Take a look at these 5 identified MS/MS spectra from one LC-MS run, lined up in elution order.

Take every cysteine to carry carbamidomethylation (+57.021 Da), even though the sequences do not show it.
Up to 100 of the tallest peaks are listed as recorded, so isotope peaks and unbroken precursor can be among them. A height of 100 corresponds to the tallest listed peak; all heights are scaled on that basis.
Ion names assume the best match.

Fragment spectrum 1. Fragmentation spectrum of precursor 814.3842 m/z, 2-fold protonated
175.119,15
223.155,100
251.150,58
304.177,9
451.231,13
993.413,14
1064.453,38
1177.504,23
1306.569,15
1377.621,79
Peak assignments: 223.155 -> a2+ | 1377.621 -> y13+ | 251.150 -> b2+ | 1064.453 -> y10+ | 175.119 -> y1+ | 1306.569 -> y12+ | 993.413 -> y9+ | 451.231 -> b4+ | 304.177 -> b3-H2O+
Proposed sequence: HIAEIASASDEDVDR
ID confidence: highly likely

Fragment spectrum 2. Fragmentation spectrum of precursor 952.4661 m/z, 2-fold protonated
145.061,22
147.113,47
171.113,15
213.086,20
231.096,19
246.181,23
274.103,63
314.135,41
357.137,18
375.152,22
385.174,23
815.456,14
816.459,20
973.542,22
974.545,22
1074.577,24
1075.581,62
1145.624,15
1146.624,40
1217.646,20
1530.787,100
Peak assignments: 274.103 -> b3+ | 147.113 -> y1+ | 314.135 -> internal-PTD | 1074.577 -> y11+ | 385.174 -> internal-GETP | 246.181 -> y2+ | 973.542 -> y10+ | 375.152 -> b4+ | 145.061 -> b2+ | 974.545 -> y10+ isotope | 213.086 -> internal-ET-H2O | 231.096 -> internal-ET | 357.137 -> b4-H2O+ | 1145.624 -> y12+ | 815.456 -> y8+
Proposed sequence: SGETPTDAATSAAQGDVVVK
ID confidence: highly likely

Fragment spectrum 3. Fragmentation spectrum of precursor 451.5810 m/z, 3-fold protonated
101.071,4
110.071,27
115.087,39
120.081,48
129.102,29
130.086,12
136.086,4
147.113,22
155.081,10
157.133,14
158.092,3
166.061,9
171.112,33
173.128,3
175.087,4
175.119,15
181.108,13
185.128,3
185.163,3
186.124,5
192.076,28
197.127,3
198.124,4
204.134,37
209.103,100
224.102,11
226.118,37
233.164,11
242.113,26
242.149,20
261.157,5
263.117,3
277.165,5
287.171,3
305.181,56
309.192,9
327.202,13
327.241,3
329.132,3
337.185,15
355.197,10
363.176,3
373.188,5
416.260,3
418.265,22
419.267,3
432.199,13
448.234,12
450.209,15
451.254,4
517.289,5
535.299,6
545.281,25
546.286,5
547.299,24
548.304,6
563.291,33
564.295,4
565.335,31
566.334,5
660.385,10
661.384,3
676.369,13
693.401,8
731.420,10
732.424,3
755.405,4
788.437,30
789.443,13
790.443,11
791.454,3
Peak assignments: 209.103 -> b2+ | 305.181 -> y3+ | 120.081 -> imm(F) | 226.118 -> internal-PQ | 204.134 -> y2+ | 563.291 -> b6+ | 565.335 -> y5+ | 129.102 -> y1-H2O+ | 110.071 -> imm(H) | 242.113 -> internal-PGS | 545.281 -> b6-H2O+ | 147.113 -> y1+ | 418.265 -> y4+ | 676.369 -> y6-NH3+ | 432.199 -> b5-H2O+ | 181.108 -> a2+ | 130.086 -> y1-NH3+ | 224.102 -> internal-PGS-H2O | 233.164 -> internal-FI-CO | 155.081 -> internal-PG | 355.197 -> internal-PGSL | 693.401 -> y6+ | 535.299 -> a6+ | 566.334 -> y5+ isotope | 373.188 -> internal-PQF | 186.124 -> y2-H2O+ | 261.157 -> internal-FI | 546.286 -> b6-H2O+ isotope | 198.124 -> internal-PQ-CO | 101.071 -> imm(Q) | 564.295 -> b6+ isotope | 419.267 -> y4+ isotope | 287.171 -> y3-H2O+ | 363.176 -> b4+
Proposed sequence: AHPGSLPQFITGK
ID confidence: almost certain
Looks chimeric with: IGAIVLCR/2 at m/z 451.27, with 171.112 -> b2+ | 175.119 -> y1+ | 242.149 -> b3+ | 448.234 -> y3+ | 547.299 -> y4+ | 660.385 -> y5+ | 731.420 -> y6+

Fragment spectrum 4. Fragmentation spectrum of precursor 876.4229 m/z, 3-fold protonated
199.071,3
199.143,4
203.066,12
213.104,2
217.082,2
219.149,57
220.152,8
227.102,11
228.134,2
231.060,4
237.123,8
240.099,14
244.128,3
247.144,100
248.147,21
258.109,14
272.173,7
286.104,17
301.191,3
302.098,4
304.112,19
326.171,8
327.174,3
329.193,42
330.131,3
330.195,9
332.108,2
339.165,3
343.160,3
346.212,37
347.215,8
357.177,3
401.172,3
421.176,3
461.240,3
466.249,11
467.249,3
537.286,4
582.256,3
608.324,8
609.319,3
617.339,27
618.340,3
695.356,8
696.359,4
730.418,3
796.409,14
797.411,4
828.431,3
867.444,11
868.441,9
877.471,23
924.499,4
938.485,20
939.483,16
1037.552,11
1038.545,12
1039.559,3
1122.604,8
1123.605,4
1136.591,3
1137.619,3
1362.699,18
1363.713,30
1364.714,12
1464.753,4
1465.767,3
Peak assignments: 247.144 -> b2+ | 219.149 -> a2+ | 329.193 -> y3+ | 346.212 -> b3+ | 1363.713 -> y14+ isotope | 248.147 -> b2+ isotope | 938.485 -> y10+ | 304.112 -> internal-STD | 1362.699 -> y14+ | 286.104 -> internal-STD-H2O | 939.483 -> y10+ isotope | 796.409 -> y8+ | 1364.714 -> y14+ 2nd isotope | 203.066 -> internal-DD-CO | 1037.552 -> y11+ | 466.249 -> y4+ | 867.444 -> y9+ | 227.102 -> internal-PE | 868.441 -> y9+ isotope | 330.195 -> y3+ isotope | 695.356 -> y7+ | 220.152 -> a2+ isotope | 326.171 -> internal-PEV | 608.324 -> y6+ | 347.215 -> b3+ isotope | 231.060 -> internal-DD | 302.098 -> internal-DDA | 199.143 -> internal-VV | 797.411 -> y8+ isotope | 537.286 -> y5+ | 696.359 -> y7+ isotope | 330.131 -> internal-VDD | 327.174 -> internal-PEV isotope | 461.240 -> internal-FVVD | 467.249 -> y4+ isotope | 244.128 -> internal-AAT | 199.071 -> internal-TD-H2O | 332.108 -> internal-TDD | 217.082 -> internal-TD
Proposed sequence: VFVVDDASTDDTPEVVAATSAAHPGR
ID confidence: highly likely

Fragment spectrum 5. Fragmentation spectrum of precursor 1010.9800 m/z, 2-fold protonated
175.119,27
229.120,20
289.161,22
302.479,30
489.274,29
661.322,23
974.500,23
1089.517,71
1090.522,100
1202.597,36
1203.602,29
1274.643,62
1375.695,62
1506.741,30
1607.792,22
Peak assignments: 1089.517 -> y10+ | 1202.597 -> y11+ | 489.274 -> y4+ | 1203.602 -> y11+ isotope | 175.119 -> y1+ | 661.322 -> y6+ | 974.500 -> y9+ | 289.161 -> y2+ | 229.120 -> b2+
Proposed sequence: LDADTMTAIDEALGDTVNR
ID confidence: highly likely

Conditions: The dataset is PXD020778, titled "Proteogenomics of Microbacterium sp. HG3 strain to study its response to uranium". Sampled organism(s): Microbacterium sp. Experimental condition: strain: HG3. Proteolysis was carried out with trypsin. Instrument of acquisition: Q Exactive HF.